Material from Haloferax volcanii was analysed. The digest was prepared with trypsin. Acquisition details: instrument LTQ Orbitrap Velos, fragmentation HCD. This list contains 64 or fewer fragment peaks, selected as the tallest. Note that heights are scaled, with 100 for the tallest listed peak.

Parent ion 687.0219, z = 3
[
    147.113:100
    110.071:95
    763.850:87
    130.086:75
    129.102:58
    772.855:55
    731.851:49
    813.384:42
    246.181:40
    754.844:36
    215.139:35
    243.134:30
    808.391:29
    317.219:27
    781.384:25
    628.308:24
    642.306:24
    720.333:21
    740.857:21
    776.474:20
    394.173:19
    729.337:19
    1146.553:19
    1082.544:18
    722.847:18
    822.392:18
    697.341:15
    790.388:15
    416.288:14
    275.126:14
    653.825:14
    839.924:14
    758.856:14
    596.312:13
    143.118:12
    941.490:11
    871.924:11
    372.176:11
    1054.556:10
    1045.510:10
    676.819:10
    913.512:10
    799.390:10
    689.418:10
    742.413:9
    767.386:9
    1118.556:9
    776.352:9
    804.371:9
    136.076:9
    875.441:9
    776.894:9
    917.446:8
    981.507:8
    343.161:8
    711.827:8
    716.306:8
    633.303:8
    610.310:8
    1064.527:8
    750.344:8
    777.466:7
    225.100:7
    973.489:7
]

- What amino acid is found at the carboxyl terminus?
  Lysine (K)

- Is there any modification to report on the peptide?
  Yes, specifically oxidation on M7.

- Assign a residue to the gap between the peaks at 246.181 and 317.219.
  Observed 71.038, residue mass 71.037, matched to alanine (A).

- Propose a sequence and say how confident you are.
  IEEIREM(ox)QTHSSSVVAVK
Assignment confidence: 0.99

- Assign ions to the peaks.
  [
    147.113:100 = y1
    110.071:95 = Imm-H
    763.850:87 = b13-H2O 2+
    130.086:75 = y1-NH3
    129.102:58 = y1-H2O
    772.855:55 = b13 2+
    731.851:49 = none
    813.384:42 = b14-H2O 2+
    246.181:40 = y2
    754.844:36 = none
    215.139:35 = a2
    243.134:30 = b2
    808.391:29 = none
    317.219:27 = y3
    781.384:25 = none
    628.308:24 = none
    642.306:24 = b10 2+
    720.333:21 = b12-H2O 2+
    740.857:21 = none
    776.474:20 = none
    394.173:19 = none
    729.337:19 = b12 2+
    1146.553:19 = b9
    1082.544:18 = b9-CH4SO
    722.847:18 = none
    822.392:18 = b14 2+
    697.341:15 = none
    790.388:15 = none
    416.288:14 = y4
    275.126:14 = none
    653.825:14 = none
    839.924:14 = none
    758.856:14 = none
    596.312:13 = none
    143.118:12 = none
    941.490:11 = y17-CH4SO 2+
    871.924:11 = b15 2+
    372.176:11 = b3
    1054.556:10 = none
    1045.510:10 = none
    676.819:10 = b11-H2O 2+
    913.512:10 = y9
    799.390:10 = none
    689.418:10 = y7
    742.413:9 = none
    767.386:9 = none
    1118.556:9 = a9
    776.352:9 = none
    804.371:9 = none
    136.076:9 = none
    875.441:9 = none
    776.894:9 = none
    917.446:8 = b7
    981.507:8 = b8-CH4SO
    343.161:8 = none
    711.827:8 = none
    716.306:8 = none
    633.303:8 = b10-H2O 2+
    610.310:8 = none
    1064.527:8 = none
    750.344:8 = none
    777.466:7 = none
    225.100:7 = HS internal
    973.489:7 = y17 2+
]

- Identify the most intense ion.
  The ion y1 accounts for m/z 147.113: the last residue (K), charge 1+.